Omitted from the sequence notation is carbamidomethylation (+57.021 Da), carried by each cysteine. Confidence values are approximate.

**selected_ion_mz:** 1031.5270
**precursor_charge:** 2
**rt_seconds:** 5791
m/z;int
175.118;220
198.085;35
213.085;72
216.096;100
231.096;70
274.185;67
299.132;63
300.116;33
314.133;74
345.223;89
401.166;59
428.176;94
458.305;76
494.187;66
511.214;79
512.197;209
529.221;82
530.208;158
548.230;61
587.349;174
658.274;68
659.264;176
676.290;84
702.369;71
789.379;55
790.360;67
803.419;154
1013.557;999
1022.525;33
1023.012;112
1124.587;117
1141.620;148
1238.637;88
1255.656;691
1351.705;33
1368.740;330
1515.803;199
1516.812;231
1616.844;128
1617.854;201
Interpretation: QSTETFINQPITDELAVR (99%)
Elemental formula: C89H144N24O32
Calculated monoisotopic mass: 2061.0378 Da
Mass error: +0.8 ppm
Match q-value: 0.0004
Residues whose order the peaks leave open: Q1-S2, T3-E4, P10-I11
Explained peaks:
- 175.118: y1
- 198.085: b2-18
- 213.085: internal TE-18
- 216.096: b2
- 231.096: internal TE
- 274.185: y2
- 299.132: b3-18
- 300.116: b3-17
- 345.223: y3
- 428.176: b4-18
- 458.305: y4
- 529.221: b5-18
- 530.208: b5-17
- 587.349: y5
- 676.290: b6-18
- 702.369: y6
- 789.379: b7-18
- 790.360: b7-17
- 803.419: y7
- 1013.557: y9
- 1023.012: prec-17^2
- 1124.587: y10-17
- 1141.620: y10
- 1238.637: y11-17
- 1255.656: y11
- 1351.705: y12-17
- 1368.740: y12
- 1515.803: y13
- 1516.812: y13 iso1
- 1616.844: y14
- 1617.854: y14 iso1

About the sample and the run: The digestion used trypsin. Spectra were acquired on Q Exactive.